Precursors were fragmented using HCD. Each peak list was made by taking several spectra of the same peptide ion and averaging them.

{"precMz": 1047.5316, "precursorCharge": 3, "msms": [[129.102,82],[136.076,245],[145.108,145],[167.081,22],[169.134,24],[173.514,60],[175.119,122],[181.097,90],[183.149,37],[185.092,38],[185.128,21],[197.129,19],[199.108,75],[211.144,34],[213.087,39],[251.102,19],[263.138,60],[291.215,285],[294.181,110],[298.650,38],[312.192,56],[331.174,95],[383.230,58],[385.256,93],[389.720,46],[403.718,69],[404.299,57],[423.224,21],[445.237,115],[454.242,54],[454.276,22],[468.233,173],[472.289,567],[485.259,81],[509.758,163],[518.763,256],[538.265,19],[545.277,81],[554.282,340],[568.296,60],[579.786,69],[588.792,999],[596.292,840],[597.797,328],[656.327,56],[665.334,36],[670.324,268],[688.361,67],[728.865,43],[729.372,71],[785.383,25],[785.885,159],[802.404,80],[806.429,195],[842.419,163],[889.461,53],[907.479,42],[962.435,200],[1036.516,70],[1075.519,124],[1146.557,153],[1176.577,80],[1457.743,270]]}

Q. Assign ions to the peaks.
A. 175.119 [y1 +R], 385.256 [y3 +PL], 472.289 [y4 +S], 688.361 [y6 +TD], 802.404 [y7 +N], 962.435 [y8 +C[+57.0215]], 1075.519 [y9 +L], 538.265 [y9(2+)], 1146.557 [y10 +A], 1457.743 [y13 +PTI], 729.372 [y13(2+)], 331.174 [b2 +[+144.1021]-AD], 468.233 [b3 +H], 596.292 [b4 +Q], 298.650 [b4(2+)], 806.429 [b6 +PL], 403.718 [b6(2+)], 907.479 [b7 +T], 454.242 [b7(2+)], 1036.516 [b8 +E], 518.763 [b8(2+)], 554.282 [b9(2+) +A], 597.797 [b10(2+) +S], 728.865 [b12(2+) +YV], 785.885 [b13(2+) +N], 842.419 [b14(2+) +L], 454.276 [y4-18], 785.383 [y7-17], 889.461 [b7-18], 445.237 [b7-18(2+)], 509.758 [b8-18(2+)], 545.277 [b9-18(2+)], 1176.577 [b10-18], 588.792 [b10-18(2+)], 670.324 [b11-18(2+)], 568.296 [a4], 167.081 [int. SP-18], 181.097 [int. PT-18], 183.149 [int. PL-28], 185.092 [int. SP], 185.128 [int. IA], 199.108 [int. PT], 211.144 [int. PL], 251.102 [int. SY], 263.138 [int. YV], 294.181 [int. PLT-18], 312.192 [int. PLT], 383.230 [int. PTIA], 136.076 [Imm-Y], 145.108 [whole tag]

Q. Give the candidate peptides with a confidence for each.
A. [+144.1021]-ADHQPLTEASYVNLPTIALC[+57.0215]NTDSPLR (secure)

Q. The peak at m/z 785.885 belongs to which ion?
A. m/z 785.885 is assigned as b13(2+), that is, the first 13 residues (ADHQPLTEASYVN), charge 2+.

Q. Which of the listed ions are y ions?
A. y1, y3, y4, y6, y7, y8, y9, y10 and y13.

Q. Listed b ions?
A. b2, b3, b4, b6, b7, b8, b9, b10, b12, b13 and b14.